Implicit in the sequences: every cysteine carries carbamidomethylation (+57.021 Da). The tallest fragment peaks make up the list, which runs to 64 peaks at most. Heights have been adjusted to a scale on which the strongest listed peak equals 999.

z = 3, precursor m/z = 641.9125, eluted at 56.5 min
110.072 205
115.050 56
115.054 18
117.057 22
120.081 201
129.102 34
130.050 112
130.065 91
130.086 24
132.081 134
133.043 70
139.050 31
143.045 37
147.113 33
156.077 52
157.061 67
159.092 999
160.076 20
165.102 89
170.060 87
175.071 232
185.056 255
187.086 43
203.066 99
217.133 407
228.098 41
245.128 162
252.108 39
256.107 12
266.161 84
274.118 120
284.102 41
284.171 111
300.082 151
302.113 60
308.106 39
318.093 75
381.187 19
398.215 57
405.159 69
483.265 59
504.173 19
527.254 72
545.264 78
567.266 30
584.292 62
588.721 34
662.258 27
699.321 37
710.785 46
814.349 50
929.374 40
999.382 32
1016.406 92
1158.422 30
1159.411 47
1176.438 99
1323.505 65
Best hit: DSDWPFCSDDDWNHK (0.99)
Chemical formula: C83H106N22O30S
Share of listed intensity explained: 79%
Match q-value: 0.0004
Protein match: Fibrinogen alpha chain (Fga, E9PV24)
Organism: Mus musculus
Annotated peaks: Imm-H = 110.072, Imm-F = 120.081, y1-H2O+ = 129.102, y1-NH3+ = 130.086, Imm-C(cam) = 133.043, y1+ = 147.113, Imm-W = 159.092, a2+ = 175.071, b2-H2O+ = 185.056, b2+ = 203.066, internal PF-CO = 217.133, internal PF = 245.128, internal NH = 252.108, y2-H2O+ = 266.161, internal DW-CO = 274.118, y2+ = 284.171, b3-H2O+ = 300.082, internal DW = 302.113, internal FC = 308.106, b3+ = 318.093, y3-NH3+ = 381.187, y3+ = 398.215, internal PFC = 405.159, b4+ = 504.173, y4-NH3+ = 567.266, y4+ = 584.292, y9++ = 588.721, y10++ = 662.258, y5+ = 699.321, y11++ = 710.785, y6+ = 814.349, y7+ = 929.374, y8-NH3+ = 999.382, y8+ = 1016.406, y9-H2O+ = 1158.422, y9-NH3+ = 1159.411, y9+ = 1176.438, y10+ = 1323.505

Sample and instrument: This one is from Mus musculus. The sample: strain: CD1; material: plasma; extract: heparin-bound fraction; health: normal pancreas. Digestion protease: trypsin. The instrument used was Q Exactive.